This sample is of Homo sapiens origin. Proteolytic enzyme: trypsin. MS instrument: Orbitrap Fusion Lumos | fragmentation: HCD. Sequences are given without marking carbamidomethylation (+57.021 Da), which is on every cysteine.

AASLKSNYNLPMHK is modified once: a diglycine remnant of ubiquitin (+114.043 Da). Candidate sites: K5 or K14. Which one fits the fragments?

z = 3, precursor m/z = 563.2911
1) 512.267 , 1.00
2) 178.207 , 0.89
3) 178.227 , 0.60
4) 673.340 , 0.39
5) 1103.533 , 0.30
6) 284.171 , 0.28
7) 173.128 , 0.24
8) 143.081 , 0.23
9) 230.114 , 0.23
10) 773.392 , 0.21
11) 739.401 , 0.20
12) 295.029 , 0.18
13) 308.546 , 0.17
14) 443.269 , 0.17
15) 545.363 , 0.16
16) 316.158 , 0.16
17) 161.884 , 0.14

Result: site K5, AASLK(+114.04)SNYNLPMHK. Take y2 at 284.171, y4 at 512.267 and y9 at 1103.533: this evidence fits K5 and not K14.

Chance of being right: 0.99
Peak assignments: 512.267 -> y4, 673.340 -> y10++, 1103.533 -> y9, 284.171 -> y2, 143.081 -> b2, 230.114 -> b3, 773.392 -> y12++, 739.401 -> y6